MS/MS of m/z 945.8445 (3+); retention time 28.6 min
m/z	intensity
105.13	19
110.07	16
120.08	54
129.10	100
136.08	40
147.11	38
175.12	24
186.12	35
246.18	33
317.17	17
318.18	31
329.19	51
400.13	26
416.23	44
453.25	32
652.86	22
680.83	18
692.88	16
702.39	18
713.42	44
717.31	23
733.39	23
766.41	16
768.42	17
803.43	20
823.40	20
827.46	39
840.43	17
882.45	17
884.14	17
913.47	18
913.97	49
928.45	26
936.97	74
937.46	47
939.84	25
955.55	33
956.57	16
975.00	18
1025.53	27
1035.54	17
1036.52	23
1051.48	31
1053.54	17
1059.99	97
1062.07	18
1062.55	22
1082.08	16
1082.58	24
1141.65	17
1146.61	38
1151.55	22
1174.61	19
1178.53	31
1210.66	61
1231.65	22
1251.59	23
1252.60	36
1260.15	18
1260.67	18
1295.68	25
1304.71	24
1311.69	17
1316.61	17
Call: GKMVKELTETLATEYSVKNPQIEVK
Reliability: firm
Elemental formula: C125H211N31O41S | Matched intensity: 48% | Backbone bonds with an ion: 16 of 24 | Observed mass: 2834.512 Da | Residues whose order the peaks leave open: G1-K2, E9-L11, A12-E14, S16-V17, P20-Q21, I22-E23
Assignments:
129.10 y1-H2O+
136.08 immonium Y
147.11 y1+
186.12 b2+
246.18 y2+
317.17 b3+
416.23 b4+
453.25 int(NPQI)
652.86 y11++
692.88 b13-H2O++
713.42 y6+
766.41 b14++
803.43 y14++
827.46 y7+
882.45 b16-H2O++
884.14 y23+++
939.84 precursor-H2O+++
955.55 y8+
975.00 y17++
1025.53 y18++
1053.54 b19-NH3++
1062.07 b19++
1082.08 y19++
1082.58 y19++ 13C
1141.65 y10+
1146.61 y20++
1174.61 b21++
1210.66 y21++
1295.68 b23++
1304.71 y11+

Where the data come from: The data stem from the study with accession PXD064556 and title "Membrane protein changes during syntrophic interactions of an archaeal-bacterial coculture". Species in the dataset: Nitratidesulfovibrio vulgaris str. Hildenborough and Methanococcus maripaludis S2. Conditions of this sample: treatment: monoculture; material: whole cells; medium: CCMA medium, anaerobic, 37 °C; time: stationary phase. Digestion of the proteins employed trypsin. Instrument: Orbitrap Exploris 480 (fragmentation by HCD).